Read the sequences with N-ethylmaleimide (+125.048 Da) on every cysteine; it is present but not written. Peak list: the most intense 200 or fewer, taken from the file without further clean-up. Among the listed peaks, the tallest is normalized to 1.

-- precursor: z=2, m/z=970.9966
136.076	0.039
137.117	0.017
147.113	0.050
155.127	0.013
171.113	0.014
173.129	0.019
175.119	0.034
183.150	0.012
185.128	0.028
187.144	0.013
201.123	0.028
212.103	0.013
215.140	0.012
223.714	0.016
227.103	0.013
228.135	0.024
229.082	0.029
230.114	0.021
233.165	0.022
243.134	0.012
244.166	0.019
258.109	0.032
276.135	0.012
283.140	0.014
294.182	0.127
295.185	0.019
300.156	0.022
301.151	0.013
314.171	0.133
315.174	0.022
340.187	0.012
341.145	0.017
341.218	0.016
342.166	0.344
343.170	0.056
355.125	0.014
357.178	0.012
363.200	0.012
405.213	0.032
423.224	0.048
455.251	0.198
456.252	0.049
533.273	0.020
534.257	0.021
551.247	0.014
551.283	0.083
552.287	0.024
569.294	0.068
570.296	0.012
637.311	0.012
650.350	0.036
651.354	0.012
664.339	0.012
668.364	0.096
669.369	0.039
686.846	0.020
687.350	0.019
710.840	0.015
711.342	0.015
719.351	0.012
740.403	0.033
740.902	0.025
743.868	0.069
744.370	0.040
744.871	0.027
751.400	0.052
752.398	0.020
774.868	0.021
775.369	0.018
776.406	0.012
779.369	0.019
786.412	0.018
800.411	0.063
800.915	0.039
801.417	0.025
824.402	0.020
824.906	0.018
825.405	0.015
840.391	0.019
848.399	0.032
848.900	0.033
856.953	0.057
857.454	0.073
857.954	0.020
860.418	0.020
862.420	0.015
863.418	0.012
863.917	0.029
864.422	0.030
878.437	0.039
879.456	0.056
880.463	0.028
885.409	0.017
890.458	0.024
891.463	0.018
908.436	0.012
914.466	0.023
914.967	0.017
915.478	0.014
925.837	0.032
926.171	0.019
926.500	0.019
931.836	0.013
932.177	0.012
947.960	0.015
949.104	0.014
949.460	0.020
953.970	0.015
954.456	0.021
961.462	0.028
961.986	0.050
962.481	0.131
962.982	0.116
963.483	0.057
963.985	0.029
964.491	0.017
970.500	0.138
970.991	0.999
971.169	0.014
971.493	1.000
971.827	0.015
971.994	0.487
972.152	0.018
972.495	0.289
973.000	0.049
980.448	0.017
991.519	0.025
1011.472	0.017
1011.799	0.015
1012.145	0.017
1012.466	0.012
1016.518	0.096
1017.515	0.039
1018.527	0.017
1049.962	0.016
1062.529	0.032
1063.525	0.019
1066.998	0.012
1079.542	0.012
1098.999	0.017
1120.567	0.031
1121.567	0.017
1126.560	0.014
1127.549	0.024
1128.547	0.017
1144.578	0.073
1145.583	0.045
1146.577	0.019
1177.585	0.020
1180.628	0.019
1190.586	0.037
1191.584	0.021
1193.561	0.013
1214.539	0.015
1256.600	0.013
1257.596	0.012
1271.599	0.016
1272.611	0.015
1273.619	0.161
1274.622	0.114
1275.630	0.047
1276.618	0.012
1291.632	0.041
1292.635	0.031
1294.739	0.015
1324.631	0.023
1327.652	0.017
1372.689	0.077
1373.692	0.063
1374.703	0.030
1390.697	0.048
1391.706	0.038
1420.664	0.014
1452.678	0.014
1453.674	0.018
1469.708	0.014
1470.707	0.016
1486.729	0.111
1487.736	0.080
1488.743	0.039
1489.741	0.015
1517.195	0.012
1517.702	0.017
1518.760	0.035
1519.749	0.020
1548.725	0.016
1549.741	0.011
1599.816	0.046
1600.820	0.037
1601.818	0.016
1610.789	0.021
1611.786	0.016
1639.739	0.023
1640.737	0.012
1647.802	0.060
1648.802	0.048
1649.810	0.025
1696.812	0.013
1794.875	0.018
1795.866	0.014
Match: (ac)-ADILNVEQHQTVQEFK
Conf.: almost certain
Alternative assignments: -
Modified residues: acetylation on the N-terminus
Error: +7.6 ppm
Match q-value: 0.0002
Precursor neutral mass: 1939.979 Da
Labelled peaks: 147.113 is y1 | 173.129 is TV-CO internal | 201.123 is TV internal | 212.103 is QT-H2O internal | 228.135 is LN internal | 229.082 is b2 | 230.114 is QT internal | 258.109 is EQ internal | 294.182 is y2 | 295.185 is y2 13C | 314.171 is a3 | 315.174 is a3 13C | 341.218 is ILN internal | 342.166 is b3 | 343.170 is b3 13C | 357.178 is VEQ internal | 405.213 is y3-H2O | 423.224 is y3 | 455.251 is b4 | 456.252 is b4 13C | 533.273 is y4-H2O | 534.257 is y4-NH3 | 551.283 is y4 | 552.287 is y4 13C | 569.294 is b5 | 570.296 is b5 13C | 637.311 is y10²⁺ | 650.350 is y5 | 651.354 is y5 13C | 668.364 is b6 | 669.369 is b6 13C | 686.846 is y11²⁺ | 687.350 is y11²⁺ 13C | 743.868 is y12²⁺ | 744.370 is y12²⁺ 13C | 744.871 is y12²⁺ 13C2 | 751.400 is y6 | 752.398 is y6 13C | 800.411 is y13²⁺ | 800.915 is y13²⁺ 13C | 801.417 is y13²⁺ 13C2 | 824.402 is b14²⁺ | 824.906 is b14²⁺ 13C | 825.405 is b14²⁺ 13C2 | 856.953 is y14²⁺ | 857.454 is y14²⁺ 13C | 857.954 is y14²⁺ 13C2 | 879.456 is y7 | 880.463 is y7 13C | 908.436 is b8-NH3 | 914.466 is y15²⁺ | 914.967 is y15²⁺ 13C | 961.986 is parent-H2O²⁺ | 962.481 is parent-NH3²⁺ | 962.982 is parent-NH3²⁺ 13C | 963.483 is parent-NH3²⁺ 13C2 | 963.985 is parent-NH3²⁺ 13C3 | 970.991 is parent²⁺ | 971.493 is parent²⁺ 13C | 971.994 is parent²⁺ 13C2 | 972.495 is parent²⁺ 13C3 | 1016.518 is y8 | 1017.515 is y8 13C | 1018.527 is y8 13C2 | 1062.529 is b9 | 1063.525 is b9 13C | 1126.560 is y9-H2O | 1127.549 is y9-NH3 | 1128.547 is y9-NH3 13C | 1144.578 is y9 | 1145.583 is y9 13C | 1146.577 is y9 13C2 | 1190.586 is b10 | 1191.584 is b10 13C | 1256.600 is y10-NH3 | 1257.596 is y10-NH3 13C | 1273.619 is y10 | 1274.622 is y10 13C | 1275.630 is y10 13C2 | 1291.632 is b11 | 1292.635 is b11 13C | 1372.689 is y11 | 1373.692 is y11 13C | 1374.703 is y11 13C2 | 1390.697 is b12 | 1391.706 is b12 13C | 1469.708 is y12-NH3 | 1470.707 is y12-NH3 13C | 1486.729 is y12 | 1487.736 is y12 13C | 1488.743 is y12 13C2 | 1489.741 is y12 13C3 | 1518.760 is b13 | 1599.816 is y13 | 1600.820 is y13 13C | 1601.818 is y13 13C2 | 1647.802 is b14 | 1648.802 is b14 13C | 1649.810 is b14 13C2 | 1794.875 is b15 | 1795.866 is b15 13C

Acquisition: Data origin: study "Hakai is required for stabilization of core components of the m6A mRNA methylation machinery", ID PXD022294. The sample material stems from Drosophila melanogaster. Recorded for this sample: strain: S2R+; material: cells; silac mix: Hakai knockdown (heavy) vs lacZ control knockdown (light), forward. Cleaved with trypsin. The peptide ions were fragmented by HCD; the mass spectrometer was Q Exactive Plus.